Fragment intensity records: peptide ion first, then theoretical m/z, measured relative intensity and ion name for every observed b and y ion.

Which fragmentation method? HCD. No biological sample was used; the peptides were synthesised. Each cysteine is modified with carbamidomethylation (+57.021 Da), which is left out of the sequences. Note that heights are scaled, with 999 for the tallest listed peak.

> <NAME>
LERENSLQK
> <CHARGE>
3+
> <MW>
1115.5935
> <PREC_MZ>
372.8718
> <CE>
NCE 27
138.089; 8 y(2) 2+
147.113; 244 y(1)
194.631; 8 y(3) 2+
200.121; 9 b(3) 2+
238.147; 10 y(4) 2+
243.134; 38 b(2)
275.171; 100 y(2)
321.664; 17 b(5) 2+
365.180; 36 b(6) 2+
388.255; 67 y(3)
437.741; 273 y(7) 2+
475.287; 91 y(4)
485.751; 21 b(8) 2+
502.262; 999 y(8) 2+
528.278; 46 b(4)
589.330; 19 y(5)
642.321; 60 b(5)
718.373; 13 y(6)
729.353; 291 b(6)
842.437; 30 b(7)
874.474; 9 y(7)
END

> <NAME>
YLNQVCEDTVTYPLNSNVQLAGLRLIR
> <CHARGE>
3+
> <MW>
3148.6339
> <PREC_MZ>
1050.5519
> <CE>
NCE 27
175.119; 56 y(1)
277.155; 137 b(2)
364.250; 13 y(6) 2+
391.198; 88 b(3)
399.769; 24 y(7) 2+
456.311; 16 y(8) 2+
519.256; 166 b(4)
618.325; 136 b(5)
670.412; 25 y(12) 2+
727.434; 19 y(13) 2+
778.355; 22 b(6)
783.976; 17 y(14) 2+
832.502; 389 y(15) 2+
907.398; 14 b(7)
914.034; 167 y(16) 2+
964.557; 369 y(17) 2+
1014.092; 145 y(18) 2+
1064.615; 225 y(19) 2+
1122.129; 272 y(20) 2+
1186.650; 245 y(21) 2+
1266.666; 999 y(22) 2+
1316.200; 318 y(23) 2+
1380.229; 87 y(24) 2+
END

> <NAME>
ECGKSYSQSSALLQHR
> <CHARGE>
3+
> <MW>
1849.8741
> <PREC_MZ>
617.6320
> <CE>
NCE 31
175.119; 454 y(1)
277.164; 156 y(4) 2+
290.081; 154 b(2)
312.178; 326 y(2)
333.706; 189 y(5) 2+
369.224; 142 y(6) 2+
412.741; 120 y(7) 2+
440.236; 709 y(3)
456.257; 166 y(8) 2+
553.320; 999 y(4)
666.405; 823 y(5)
688.849; 133 y(12) 2+
737.442; 548 y(6)
781.408; 298 y(14) 2+
824.474; 525 y(7)
911.506; 458 y(8)
END

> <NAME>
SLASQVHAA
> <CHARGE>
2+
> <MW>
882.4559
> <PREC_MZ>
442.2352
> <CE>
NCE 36
161.092; 49 y(2)
201.123; 687 b(2)
272.160; 60 b(3)
298.151; 999 y(3)
397.219; 213 y(4)
525.278; 46 y(5)
612.310; 233 y(6)
683.347; 326 y(7)
END

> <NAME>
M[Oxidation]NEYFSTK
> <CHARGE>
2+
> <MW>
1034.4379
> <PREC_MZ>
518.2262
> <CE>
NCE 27
147.113; 246 y(1)
248.160; 259 y(2)
262.086; 471 b(2)
335.193; 699 y(3)
391.128; 370 b(3)
444.709; 8 y(7) 2+
482.261; 811 y(4)
554.192; 130 b(4)
645.324; 999 y(5)
701.260; 48 b(5)
774.367; 816 y(6)
788.292; 14 b(6)
888.410; 465 y(7)
END

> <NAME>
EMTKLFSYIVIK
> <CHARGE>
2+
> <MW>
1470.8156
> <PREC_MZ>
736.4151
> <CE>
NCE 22
147.113; 423 y(1)
260.197; 557 y(2)
261.090; 125 b(2)
359.265; 221 y(3)
362.138; 122 b(3)
472.349; 85 y(4)
490.233; 288 b(4)
500.744; 100 b(8) 2+
555.850; 248 y(9) 2+
557.286; 143 b(9) 2+
603.317; 501 b(5)
606.374; 750 y(10) 2+
635.413; 127 y(5)
663.362; 77 b(11) 2+
671.894; 327 y(11) 2+
722.445; 361 y(6)
750.385; 209 b(6)
837.417; 85 b(7)
869.513; 999 y(7)
982.597; 871 y(8)
1000.481; 169 b(8)
1110.692; 155 y(9)
1113.565; 213 b(9)
1211.740; 212 y(10)
1212.633; 484 b(10)
1325.717; 167 b(11)
END

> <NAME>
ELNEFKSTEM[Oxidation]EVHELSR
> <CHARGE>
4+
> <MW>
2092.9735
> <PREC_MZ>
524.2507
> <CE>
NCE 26
175.119; 23 y(1)
243.134; 57 b(2)
262.151; 56 y(2)
321.172; 82 y(5) 2+
357.177; 12 b(3)
370.706; 94 y(6) 2+
375.235; 39 y(3)
416.196; 58 y(10) 3+
435.227; 77 y(7) 2+
445.207; 42 y(11) 3+
486.219; 86 b(4)
487.905; 303 y(12) 3+
504.278; 101 y(4)
508.745; 379 y(8) 2+
536.928; 700 y(13) 3+
573.266; 253 y(9) 2+
579.942; 280 y(14) 3+
613.274; 44 b(10) 2+
617.956; 999 y(15) 3+
623.790; 193 y(10) 2+
641.337; 174 y(5)
655.651; 105 y(16) 3+
667.306; 576 y(11) 2+
731.354; 73 y(12) 2+
804.888; 69 y(13) 2+
869.448; 20 y(7)
END

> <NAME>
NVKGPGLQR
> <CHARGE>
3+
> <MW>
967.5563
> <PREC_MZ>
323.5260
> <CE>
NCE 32
175.119; 837 y(1)
208.634; 38 y(3) 2+
285.672; 176 y(5) 2+
303.178; 999 y(2)
378.230; 114 y(7) 2+
399.235; 74 b(4)
416.262; 269 y(3)
473.283; 703 y(4)
553.309; 50 b(6)
570.336; 409 y(5)
627.357; 604 y(6)
END

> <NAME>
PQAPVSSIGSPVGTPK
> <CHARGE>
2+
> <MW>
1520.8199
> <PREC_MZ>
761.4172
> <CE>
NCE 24
147.113; 44 y(1)
226.119; 614 b(2)
244.166; 205 y(2)
297.156; 999 b(3)
345.213; 24 y(3)
394.208; 17 b(4)
402.235; 40 y(4)
493.277; 70 b(5)
580.309; 53 b(6)
598.356; 69 y(6)
613.343; 130 y(13) 2+
648.862; 290 y(14) 2+
667.341; 44 b(7)
685.388; 58 y(7)
712.891; 48 y(15) 2+
742.409; 174 y(8)
780.425; 48 b(8)
837.446; 19 b(9)
855.493; 65 y(9)
924.479; 27 b(10)
942.525; 69 y(10)
1029.557; 112 y(11)
1120.600; 19 b(12)
1128.626; 27 y(12)
1225.679; 548 y(13)
1278.669; 82 b(14)
1296.716; 229 y(14)
END

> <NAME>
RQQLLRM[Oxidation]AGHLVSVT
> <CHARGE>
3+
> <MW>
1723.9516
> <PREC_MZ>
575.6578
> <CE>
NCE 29
110.071; 11 immonium H
120.066; 94 y(1)
219.134; 89 y(2)
306.166; 30 y(3)
398.251; 12 b(6) 2+
405.234; 12 y(4)
526.310; 8 b(4)
535.798; 37 b(9) 2+
604.327; 999 b(10) 2+
660.870; 343 b(11) 2+
710.404; 263 b(12) 2+
753.920; 189 b(13) 2+
803.454; 51 b(14) 2+
END

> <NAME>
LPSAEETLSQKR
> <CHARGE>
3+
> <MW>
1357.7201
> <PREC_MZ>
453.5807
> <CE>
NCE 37
175.119; 358 y(1)
211.144; 72 b(2)
259.656; 89 y(4) 2+
298.176; 17 b(3)
303.214; 119 y(2)
316.198; 39 y(5) 2+
366.722; 66 y(6) 2+
369.213; 10 b(4)
431.272; 164 y(3)
495.764; 103 y(8) 2+
498.256; 23 b(5)
518.305; 999 y(4)
531.283; 139 y(9) 2+
574.799; 237 y(10) 2+
623.325; 54 y(11) 2+
627.298; 18 b(6)
631.389; 400 y(5)
728.346; 17 b(7)
732.436; 489 y(6)
861.479; 375 y(7)
990.521; 245 y(8)
1061.559; 131 y(9)
1148.591; 192 y(10)
END

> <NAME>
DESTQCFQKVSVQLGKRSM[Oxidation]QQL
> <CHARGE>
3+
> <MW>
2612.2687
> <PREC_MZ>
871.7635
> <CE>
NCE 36
132.102; 40 y(1)
245.077; 999 b(2)
260.160; 48 y(2)
332.109; 250 b(3)
433.157; 43 b(4)
453.745; 16 y(7) 2+
482.256; 38 y(8) 2+
538.798; 31 y(9) 2+
561.215; 68 b(5)
562.737; 26 b(9) 2+
602.827; 31 y(10) 2+
652.361; 34 y(11) 2+
655.788; 21 b(11) 2+
695.877; 48 y(12) 2+
721.246; 53 b(6)
745.411; 50 y(13) 2+
778.388; 62 y(6)
809.459; 71 y(14) 2+
868.314; 23 b(7)
873.488; 38 y(15) 2+
906.483; 65 y(7)
947.022; 82 y(16) 2+
963.504; 220 y(8)
996.373; 32 b(8)
1027.038; 101 y(17) 2+
1076.588; 103 y(9)
1091.067; 42 y(18) 2+
1185.107; 30 y(20) 2+
1204.647; 71 y(10)
1223.536; 37 b(10)
1390.747; 40 y(12)
END

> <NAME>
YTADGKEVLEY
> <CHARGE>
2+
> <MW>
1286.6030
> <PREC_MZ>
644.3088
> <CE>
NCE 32
182.081; 999 y(1)
265.118; 654 b(2)
311.124; 112 y(2)
336.155; 20 b(3)
383.174; 15 b(7) 2+
424.208; 39 y(3)
432.709; 32 b(8) 2+
451.182; 104 b(4)
489.251; 12 b(9) 2+
508.204; 37 b(5)
512.253; 5 y(9) 2+
523.276; 5 y(4)
553.772; 7 b(10) 2+
636.299; 107 b(6)
652.319; 16 y(5)
765.341; 234 b(7)
780.414; 31 y(6)
837.435; 118 y(7)
864.410; 347 b(8)
952.462; 110 y(8)
977.494; 192 b(9)
1023.499; 274 y(9)
1106.536; 93 b(10)
1124.547; 99 y(10)
END

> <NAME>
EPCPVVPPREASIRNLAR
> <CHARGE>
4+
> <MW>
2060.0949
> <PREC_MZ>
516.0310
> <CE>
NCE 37
175.119; 101 y(1)
227.103; 11 b(2)
246.156; 14 y(2)
359.240; 14 y(3)
395.899; 6 y(10) 3+
428.249; 34 y(11) 3+
450.772; 96 y(8) 2+
460.600; 666 y(12) 3+
473.283; 26 y(4)
493.623; 268 y(13) 3+
516.768; 9 b(9) 2+
526.646; 210 y(14) 3+
558.997; 999 y(15) 3+
612.340; 239 y(16) 3+
641.871; 33 y(11) 2+
690.397; 110 y(12) 2+
739.931; 35 y(13) 2+
789.465; 19 y(14) 2+
END